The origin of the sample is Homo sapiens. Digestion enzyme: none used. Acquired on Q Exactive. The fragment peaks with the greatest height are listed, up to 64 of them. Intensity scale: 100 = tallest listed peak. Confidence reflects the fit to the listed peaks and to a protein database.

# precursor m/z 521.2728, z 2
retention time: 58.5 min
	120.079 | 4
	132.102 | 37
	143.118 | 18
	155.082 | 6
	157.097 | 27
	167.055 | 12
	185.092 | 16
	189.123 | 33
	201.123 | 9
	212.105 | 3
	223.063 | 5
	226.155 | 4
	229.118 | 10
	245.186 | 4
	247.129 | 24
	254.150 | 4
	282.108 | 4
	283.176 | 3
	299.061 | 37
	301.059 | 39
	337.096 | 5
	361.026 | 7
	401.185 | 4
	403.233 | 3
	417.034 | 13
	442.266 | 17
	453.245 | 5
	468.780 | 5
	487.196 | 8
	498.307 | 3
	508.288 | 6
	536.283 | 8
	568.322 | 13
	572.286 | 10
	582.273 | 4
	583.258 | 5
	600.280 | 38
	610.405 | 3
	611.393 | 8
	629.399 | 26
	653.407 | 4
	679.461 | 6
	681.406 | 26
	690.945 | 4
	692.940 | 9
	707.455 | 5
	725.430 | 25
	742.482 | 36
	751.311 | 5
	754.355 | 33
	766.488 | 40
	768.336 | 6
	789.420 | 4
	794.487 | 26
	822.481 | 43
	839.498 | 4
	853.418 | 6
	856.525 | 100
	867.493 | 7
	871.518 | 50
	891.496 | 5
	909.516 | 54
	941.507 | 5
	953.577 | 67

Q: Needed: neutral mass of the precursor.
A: 1040.531 Da = 2 × (m/z − 1.00728).

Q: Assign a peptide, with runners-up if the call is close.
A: M[Oxidation]PNAGLPGVGL (99%)

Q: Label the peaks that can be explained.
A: y1 132.10 | y2 189.12 | y5 442.27 | b5 487.20 | b6 600.28 | b8 754.36 | b9 853.42 | b6-CH4SO 536.28 | b6-H2O 582.27 | b6-NH3 583.26 | b9-CH4SO 789.42 | a6 572.29
Probable second peptide in the scan: SPNLRLLDL, charge 2, m/z 520.81; its peaks: b2 185.09 | y2 247.13 | b5 568.32 | y5 629.40 | b6 681.41 | y6 742.48 | b7 794.49 | y7 856.53 | b8 909.52 | y8 953.58